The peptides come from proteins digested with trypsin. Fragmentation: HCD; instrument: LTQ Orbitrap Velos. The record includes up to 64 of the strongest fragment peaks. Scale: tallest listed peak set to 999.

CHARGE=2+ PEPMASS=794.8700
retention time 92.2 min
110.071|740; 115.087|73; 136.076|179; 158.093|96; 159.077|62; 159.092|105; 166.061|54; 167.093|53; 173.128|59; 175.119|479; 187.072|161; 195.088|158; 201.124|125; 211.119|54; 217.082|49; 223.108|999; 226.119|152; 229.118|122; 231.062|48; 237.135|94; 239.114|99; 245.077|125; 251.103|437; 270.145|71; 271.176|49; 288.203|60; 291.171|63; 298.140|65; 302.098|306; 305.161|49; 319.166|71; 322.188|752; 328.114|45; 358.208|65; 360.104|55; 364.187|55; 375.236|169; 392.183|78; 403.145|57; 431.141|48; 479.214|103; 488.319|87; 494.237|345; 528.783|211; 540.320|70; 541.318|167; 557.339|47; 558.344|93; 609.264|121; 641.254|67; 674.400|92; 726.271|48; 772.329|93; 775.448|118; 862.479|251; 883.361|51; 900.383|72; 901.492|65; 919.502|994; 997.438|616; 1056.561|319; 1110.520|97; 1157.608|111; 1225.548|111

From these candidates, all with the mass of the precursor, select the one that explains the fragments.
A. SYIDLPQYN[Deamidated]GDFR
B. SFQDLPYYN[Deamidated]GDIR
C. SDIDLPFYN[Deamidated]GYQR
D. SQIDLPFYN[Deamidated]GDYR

Answer: A
How many b and y ions does each candidate match? 12 for A, 2 for B, 1 for C and 1 for D.

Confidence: almost certain
Marked peaks:
223.108	a2
322.188	y2
997.438	y8
175.119	y1
251.103	b2
494.237	y4
136.076	immonium Y
226.119	internal PQ
201.124	internal ID-CO
229.118	internal ID
609.264	y5
1225.548	y10
479.214	b4
1110.520	y9
158.093	y1-NH3
772.329	y6
392.183	internal YID
900.383	y7
364.187	b3
883.361	y7-NH3
305.161	y2-NH3